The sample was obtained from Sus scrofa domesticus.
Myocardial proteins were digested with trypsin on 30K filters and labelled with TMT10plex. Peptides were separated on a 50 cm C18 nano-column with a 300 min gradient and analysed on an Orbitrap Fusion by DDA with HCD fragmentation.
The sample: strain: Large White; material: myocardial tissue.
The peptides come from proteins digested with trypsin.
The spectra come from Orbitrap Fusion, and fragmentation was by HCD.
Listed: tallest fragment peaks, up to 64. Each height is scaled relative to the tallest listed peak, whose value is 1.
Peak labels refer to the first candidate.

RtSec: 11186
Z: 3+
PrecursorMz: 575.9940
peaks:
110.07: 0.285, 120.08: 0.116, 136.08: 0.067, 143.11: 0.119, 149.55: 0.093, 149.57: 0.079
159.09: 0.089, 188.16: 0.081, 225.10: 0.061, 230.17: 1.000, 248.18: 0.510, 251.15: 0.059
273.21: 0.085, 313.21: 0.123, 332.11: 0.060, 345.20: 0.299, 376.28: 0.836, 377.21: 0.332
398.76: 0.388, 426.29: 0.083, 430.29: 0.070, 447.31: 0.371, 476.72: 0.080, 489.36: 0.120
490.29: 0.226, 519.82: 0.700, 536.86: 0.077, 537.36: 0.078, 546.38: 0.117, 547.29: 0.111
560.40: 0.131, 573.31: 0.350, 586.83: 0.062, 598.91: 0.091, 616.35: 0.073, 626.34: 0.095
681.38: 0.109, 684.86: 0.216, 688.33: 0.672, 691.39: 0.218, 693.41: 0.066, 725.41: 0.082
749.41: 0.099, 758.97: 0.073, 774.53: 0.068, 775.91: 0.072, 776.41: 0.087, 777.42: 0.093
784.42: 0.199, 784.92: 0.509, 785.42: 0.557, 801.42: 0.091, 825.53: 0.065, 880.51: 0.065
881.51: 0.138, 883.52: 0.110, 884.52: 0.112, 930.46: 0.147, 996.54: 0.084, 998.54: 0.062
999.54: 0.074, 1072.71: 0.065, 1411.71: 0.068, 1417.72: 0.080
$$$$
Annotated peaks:
230.17  cleaved tag
345.20  b1
376.28  y1
430.29  a2
447.31  y2
519.82  y7(2+)
560.40  y3
573.31  b3
626.34  y9-NH3(2+)
688.33  b4
691.39  y10(2+)
774.53  y5
801.42  b5
Suggested sequence: [TMT6plex]-DIDDLELTLAK[TMT6plex] and a sodium ion in place of a proton (+21.982 Da), position not fixed by the fragments - strong, 90%